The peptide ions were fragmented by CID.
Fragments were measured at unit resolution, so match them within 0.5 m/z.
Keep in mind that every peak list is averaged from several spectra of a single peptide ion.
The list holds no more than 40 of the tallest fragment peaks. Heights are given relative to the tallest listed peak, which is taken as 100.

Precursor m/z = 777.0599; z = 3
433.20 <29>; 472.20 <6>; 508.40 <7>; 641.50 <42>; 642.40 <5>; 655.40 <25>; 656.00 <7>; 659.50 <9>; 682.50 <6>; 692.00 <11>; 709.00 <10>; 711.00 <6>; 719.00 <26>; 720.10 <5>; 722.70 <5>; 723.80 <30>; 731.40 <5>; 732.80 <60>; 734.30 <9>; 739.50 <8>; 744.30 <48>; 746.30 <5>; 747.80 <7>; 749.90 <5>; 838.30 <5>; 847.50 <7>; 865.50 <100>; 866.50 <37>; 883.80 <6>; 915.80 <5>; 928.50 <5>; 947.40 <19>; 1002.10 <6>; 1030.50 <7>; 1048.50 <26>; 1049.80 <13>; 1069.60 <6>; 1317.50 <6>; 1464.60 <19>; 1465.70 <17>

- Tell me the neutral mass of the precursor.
  Neutral mass: 2328.158 Da; formula: (m/z − 1.00728) × 3.

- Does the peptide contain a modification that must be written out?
  None to report.

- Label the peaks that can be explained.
  865.50: y7, 732.80: b13^2, 641.50: y11^2, 866.50: y7 M+1, 723.80: b13-H2O^2, 433.20: y7^2, 1048.50: b9, 655.40: y5, 1464.60: b13, 947.40: b8, 1465.70: b13 M+1, 692.00: y12^2, 659.50: b12^2, 739.50: y13-H2O^2, 1030.50: b9-H2O, 508.40: y4, 1317.50: b12, 1069.60: y9, 1002.10: y18^2, 722.70: y19^3

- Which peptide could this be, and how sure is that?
  YYATHPTITPDGFPIFAYVR (prob. 0.99)